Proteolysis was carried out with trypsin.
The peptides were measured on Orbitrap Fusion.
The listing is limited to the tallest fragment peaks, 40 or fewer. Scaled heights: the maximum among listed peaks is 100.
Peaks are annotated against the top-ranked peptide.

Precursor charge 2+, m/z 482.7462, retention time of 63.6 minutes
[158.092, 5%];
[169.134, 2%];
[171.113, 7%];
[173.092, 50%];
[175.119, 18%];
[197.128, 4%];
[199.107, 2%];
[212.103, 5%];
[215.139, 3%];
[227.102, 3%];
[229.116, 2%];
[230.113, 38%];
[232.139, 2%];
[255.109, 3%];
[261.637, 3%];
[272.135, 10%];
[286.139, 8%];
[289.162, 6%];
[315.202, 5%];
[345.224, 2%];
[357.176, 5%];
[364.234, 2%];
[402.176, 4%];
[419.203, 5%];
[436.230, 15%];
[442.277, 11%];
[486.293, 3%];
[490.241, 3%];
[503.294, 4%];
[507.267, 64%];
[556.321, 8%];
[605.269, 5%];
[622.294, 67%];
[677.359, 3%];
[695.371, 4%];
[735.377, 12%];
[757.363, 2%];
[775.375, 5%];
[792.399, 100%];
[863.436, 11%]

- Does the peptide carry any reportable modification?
  No, there is none to report.

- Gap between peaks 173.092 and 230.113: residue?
  The residue mass of glycine (G) is 57.021, which matches the gap of 57.021.

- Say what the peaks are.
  {"158.09": "y1-NH3", "171.11": "int GL", "173.09": "b2", "175.12": "y1", "212.10": "b3-H2O", "229.12": "int LD", "230.11": "b3", "272.14": "y2-NH3", "286.14": "int GLD", "289.16": "y2", "357.18": "int AGLD", "419.20": "y3-NH3", "436.23": "y3", "490.24": "y4-NH3", "507.27": "y4", "605.27": "y5-NH3", "622.29": "y5", "735.38": "y6", "775.38": "y7-NH3", "792.40": "y7", "863.44": "y8"}

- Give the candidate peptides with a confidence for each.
  TAGLDAFNR
Assignment confidence: 99%

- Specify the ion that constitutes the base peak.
  The ion y7 gives the peak at m/z 792.399; it corresponds to the last 7 residues (GLDAFNR), charge 1+.

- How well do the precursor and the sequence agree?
  By calculation the m/z is 482.7460, which means an error of +0.5 ppm.